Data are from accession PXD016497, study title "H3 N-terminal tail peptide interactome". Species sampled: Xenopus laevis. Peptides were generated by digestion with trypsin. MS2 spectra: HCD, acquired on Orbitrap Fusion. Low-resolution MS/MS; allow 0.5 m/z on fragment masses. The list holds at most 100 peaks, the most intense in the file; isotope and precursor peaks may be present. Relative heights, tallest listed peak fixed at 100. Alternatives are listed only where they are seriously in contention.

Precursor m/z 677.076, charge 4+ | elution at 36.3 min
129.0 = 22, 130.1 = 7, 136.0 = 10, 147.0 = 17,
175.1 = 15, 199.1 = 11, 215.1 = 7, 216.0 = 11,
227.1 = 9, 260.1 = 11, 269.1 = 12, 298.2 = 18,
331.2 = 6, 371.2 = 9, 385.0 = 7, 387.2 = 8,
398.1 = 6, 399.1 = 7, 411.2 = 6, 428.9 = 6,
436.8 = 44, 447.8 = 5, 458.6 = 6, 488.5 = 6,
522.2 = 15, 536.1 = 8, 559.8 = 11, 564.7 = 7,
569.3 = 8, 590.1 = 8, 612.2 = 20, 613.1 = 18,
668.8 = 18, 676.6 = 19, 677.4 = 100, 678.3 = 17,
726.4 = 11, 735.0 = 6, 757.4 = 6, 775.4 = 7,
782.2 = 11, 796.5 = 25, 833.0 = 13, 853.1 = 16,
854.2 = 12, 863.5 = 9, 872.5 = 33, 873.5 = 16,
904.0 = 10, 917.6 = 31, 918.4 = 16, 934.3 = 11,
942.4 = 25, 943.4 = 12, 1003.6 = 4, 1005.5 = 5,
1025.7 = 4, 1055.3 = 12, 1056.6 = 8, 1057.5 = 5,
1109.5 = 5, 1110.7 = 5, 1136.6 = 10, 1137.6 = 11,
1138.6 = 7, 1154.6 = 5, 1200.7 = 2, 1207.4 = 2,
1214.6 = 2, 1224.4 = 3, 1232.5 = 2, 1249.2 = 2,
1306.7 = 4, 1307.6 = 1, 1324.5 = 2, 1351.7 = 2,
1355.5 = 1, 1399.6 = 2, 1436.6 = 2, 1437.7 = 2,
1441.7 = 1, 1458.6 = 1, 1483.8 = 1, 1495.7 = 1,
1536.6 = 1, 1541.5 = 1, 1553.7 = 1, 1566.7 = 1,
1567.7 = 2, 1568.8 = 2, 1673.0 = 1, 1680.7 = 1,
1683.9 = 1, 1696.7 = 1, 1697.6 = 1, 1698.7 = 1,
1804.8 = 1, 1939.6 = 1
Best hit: HMEMYADKESRGGVLEPEGTVEIK
Est. probability: 90%
Modifications: none | Calculated monoisotopic mass: 2704.2837 Da | Share of listed intensity explained: 34% | Bonds covered: 10 of 23 | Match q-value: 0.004 | Precursor neutral mass: 2704.275 Da | Residues the ladder does not order: H1-M2, M4-S10, R11-V14, E18-T20, V21-E22
Identified fragments:
- y1, 147.0
- y2, 260.1
- y4, 488.5
- y7, 775.4
- y8, 872.5
- y8++, 436.8
- y14, 1483.8
- y21++, 1154.6
- b2, 269.1
- b3, 398.1
- b14++, 796.5
- b15++, 853.1
- b16++, 917.6
- b20++, 1109.5
- y1-H2O, 129.0
- y3-H2O, 371.2
- y7-H2O, 757.4
- y15-NH3, 1553.7
- b22-H2O++, 1214.6
- b16+++ or b10++, 612.2
- Imm-Y, 136.0
- y8 isotope, 873.5